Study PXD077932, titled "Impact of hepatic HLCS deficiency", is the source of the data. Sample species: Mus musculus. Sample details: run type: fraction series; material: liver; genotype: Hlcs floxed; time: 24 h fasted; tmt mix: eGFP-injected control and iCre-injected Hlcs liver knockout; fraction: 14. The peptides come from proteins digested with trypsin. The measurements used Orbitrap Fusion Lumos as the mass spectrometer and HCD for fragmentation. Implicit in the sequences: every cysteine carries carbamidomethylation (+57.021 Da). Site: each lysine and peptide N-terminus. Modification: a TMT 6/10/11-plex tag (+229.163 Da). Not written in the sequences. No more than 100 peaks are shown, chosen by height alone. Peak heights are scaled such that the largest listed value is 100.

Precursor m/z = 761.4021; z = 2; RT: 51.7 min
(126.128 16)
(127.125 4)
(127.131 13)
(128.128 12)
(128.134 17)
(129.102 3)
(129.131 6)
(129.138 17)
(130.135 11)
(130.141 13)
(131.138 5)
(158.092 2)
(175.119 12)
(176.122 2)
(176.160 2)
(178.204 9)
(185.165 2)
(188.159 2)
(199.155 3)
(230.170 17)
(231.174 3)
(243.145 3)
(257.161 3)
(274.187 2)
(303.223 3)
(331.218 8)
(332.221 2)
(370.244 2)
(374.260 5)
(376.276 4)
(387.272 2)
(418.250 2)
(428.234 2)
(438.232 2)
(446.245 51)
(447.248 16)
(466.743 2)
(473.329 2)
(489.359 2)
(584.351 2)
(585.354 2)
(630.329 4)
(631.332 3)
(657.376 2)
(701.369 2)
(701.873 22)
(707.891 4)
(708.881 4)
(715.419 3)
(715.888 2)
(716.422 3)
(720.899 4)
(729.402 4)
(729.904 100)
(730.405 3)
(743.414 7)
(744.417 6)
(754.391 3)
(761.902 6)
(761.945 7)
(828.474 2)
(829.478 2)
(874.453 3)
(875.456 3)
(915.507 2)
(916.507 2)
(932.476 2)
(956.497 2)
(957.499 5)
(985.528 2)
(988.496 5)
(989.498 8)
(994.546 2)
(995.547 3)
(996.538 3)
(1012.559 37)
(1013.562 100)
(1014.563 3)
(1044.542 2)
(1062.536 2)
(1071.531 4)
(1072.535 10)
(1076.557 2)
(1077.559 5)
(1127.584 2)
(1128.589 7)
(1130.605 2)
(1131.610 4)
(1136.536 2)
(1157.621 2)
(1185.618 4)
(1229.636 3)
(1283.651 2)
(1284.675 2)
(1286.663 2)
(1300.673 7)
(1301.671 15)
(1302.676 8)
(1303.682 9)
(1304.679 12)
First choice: TDPSIMGGM[+15.9949]IVR, probability 0.99
Modifications: oxidation on M9 | Molecular formula: C61[13C]4H113N16[15N]O20S2 | Organism: Mus musculus | Residues the ladder does not order: P3-S4
Fragment matches: 126.128 (reporter), 127.125 (reporter), 127.131 (reporter), 128.128 (reporter), 128.134 (reporter), 129.131 (reporter), 129.138 (reporter), 130.135 (reporter), 130.141 (reporter), 131.138 (reporter), 158.092 (y1-NH3), 175.119 (y1), 176.122 (y1 isotope), 230.170 (whole tag), 231.174 (whole tag isotope), 257.161 (y2-NH3), 274.187 (y2), 303.223 (a1), 331.218 (b1), 332.221 (b1 isotope), 370.244 (y3-NH3), 387.272 (y3), 418.250 (a2), 428.234 (b2-H2O), 438.232 (y8-NH3^2+), 446.245 (b2), 447.248 (b2 isotope), 584.351 (y6-CH4SO), 585.354 (y6-CH4SO isotope), 630.329 (b4), 631.332 (b4 isotope), 715.419 (a5), 716.422 (a5 isotope), 729.402 (parent-CH4SO^2+), 743.414 (b5), 744.417 (b5 isotope), 828.474 (y8-CH4SO), 874.453 (b6), 875.456 (b6 isotope), 915.507 (y9-CH4SO), 988.496 (b8), 1012.559 (y10-CH4SO), 1071.531 (b9-CH4SO), 1076.557 (y10), 1127.584 (y11-CH4SO)